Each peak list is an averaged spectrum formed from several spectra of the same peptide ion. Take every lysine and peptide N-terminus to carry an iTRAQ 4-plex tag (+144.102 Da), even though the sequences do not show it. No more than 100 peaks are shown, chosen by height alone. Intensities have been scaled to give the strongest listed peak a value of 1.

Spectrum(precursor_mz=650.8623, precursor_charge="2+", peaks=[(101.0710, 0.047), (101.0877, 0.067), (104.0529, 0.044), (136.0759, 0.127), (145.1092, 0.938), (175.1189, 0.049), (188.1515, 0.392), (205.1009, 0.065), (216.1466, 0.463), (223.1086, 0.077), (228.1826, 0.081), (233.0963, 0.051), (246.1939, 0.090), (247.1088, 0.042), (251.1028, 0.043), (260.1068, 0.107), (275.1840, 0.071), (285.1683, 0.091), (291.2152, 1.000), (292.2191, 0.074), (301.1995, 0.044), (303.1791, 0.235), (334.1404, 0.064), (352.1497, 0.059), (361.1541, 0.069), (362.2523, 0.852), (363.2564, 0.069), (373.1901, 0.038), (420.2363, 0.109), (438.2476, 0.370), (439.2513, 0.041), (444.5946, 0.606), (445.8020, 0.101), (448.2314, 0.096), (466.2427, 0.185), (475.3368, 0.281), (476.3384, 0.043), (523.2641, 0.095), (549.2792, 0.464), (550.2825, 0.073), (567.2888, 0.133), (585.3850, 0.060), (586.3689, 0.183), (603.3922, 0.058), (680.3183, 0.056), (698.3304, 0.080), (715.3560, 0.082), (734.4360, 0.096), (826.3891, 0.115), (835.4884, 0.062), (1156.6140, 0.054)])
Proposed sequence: ASYTMQLAK (99%)
Modifications: only the fixed ones
Molecular formula: C52[13C]6H97N13[15N]2O16S
Monoisotopic mass: 1299.7100 Da
Protein match: Elongation factor G, chloroplastic (CPEFG, Q9SI75)
Fragment assignments: y(1) (291.2152); whole tag (145.1092); y(2) (362.2523); b(4)-18 (549.2792); b(1) (216.1466); a(1) (188.1515); a(3) (438.2476); y(3) (475.3368); b(2) (303.1791); b(3) (466.2427); y(4)-17 (586.3689); b(4) (567.2888); imm(Y) (136.0759); b(6) (826.3891); MQ internal (260.1068); b(3)-18 (448.2314); y(5) (734.4360); b(2)-18 (285.1683); b(5) (698.3304); SY-28 internal (223.1086); y(1) 13C (292.2191); b(4)-18 13C (550.2825); a(2) (275.1840); TMQ internal (361.1541); y(2) 13C (363.2564); TM-28 internal (205.1009); SYT-18 internal (334.1404); y(6) (835.4884); y(4)-18 (585.3850); SYT internal (352.1497); y(4) (603.3922); b(5)-18 (680.3183); TM internal (233.0963); imm(Q) (101.0710); imm(M) (104.0529); SY internal (251.1028); y(3) 13C (476.3384); a(3) 13C (439.2513); MQL internal (373.1901)

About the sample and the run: The sample was taken from Arabidopsis thaliana. Peptide fragmentation: HCD.